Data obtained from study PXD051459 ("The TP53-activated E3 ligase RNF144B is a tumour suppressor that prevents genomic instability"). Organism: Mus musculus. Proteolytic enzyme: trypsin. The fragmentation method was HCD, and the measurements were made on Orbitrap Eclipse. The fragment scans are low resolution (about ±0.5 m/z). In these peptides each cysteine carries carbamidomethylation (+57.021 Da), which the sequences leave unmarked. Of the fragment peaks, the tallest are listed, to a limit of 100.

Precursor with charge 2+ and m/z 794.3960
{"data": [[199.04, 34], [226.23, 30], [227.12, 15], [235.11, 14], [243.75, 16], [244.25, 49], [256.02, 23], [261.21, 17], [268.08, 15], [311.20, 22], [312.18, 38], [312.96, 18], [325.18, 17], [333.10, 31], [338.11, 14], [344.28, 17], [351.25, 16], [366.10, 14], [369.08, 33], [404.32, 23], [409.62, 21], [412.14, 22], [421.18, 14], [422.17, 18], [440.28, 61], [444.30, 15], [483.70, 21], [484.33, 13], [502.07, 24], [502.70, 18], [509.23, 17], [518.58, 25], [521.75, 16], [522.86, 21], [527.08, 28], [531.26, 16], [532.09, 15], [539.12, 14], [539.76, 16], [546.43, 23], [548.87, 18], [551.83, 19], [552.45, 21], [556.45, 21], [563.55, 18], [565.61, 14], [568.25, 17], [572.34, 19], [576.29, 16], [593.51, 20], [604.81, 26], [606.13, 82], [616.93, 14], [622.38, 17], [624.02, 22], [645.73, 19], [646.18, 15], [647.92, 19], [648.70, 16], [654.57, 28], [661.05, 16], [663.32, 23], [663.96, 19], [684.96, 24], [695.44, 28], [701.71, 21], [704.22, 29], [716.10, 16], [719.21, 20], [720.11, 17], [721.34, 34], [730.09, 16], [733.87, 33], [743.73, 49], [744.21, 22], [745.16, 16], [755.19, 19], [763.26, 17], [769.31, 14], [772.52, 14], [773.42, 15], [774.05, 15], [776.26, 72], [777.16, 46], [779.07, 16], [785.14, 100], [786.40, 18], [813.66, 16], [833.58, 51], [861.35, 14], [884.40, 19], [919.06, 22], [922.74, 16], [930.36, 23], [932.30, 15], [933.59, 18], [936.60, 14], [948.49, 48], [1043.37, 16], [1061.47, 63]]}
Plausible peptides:
1. TPLGASLDEQSSGTPK (firm, 99%)
Modified residues: none | Precursor mass error: -0.8 ppm | Share of listed intensity explained: 31% | Bonds covered: 11 of 15 | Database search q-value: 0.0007 | Source protein: Protein ITPRID2 (Itprid2, Q922B9) | Protein positions: 85-100 | Species: Mus musculus | Precursor neutral mass: 1586.777 Da
Identified fragments: b2 = 199.04 | y2-H2O = 226.23 | y2 = 244.25 | b3 = 312.18 | b4-H2O = 351.25 | b4 = 369.08 | a5 = 412.14 | b5-H2O = 422.17 | b5 = 440.28 | b6-H2O = 509.23 | b6 = 527.08 | y6 = 576.29 | b7-H2O = 622.38 | y7 = 704.22 | y15^2 = 743.73 | precursor-H2O^2 = 785.14 | y8 = 833.58 | b9 = 884.40 | y9 = 948.49 | y10 = 1061.47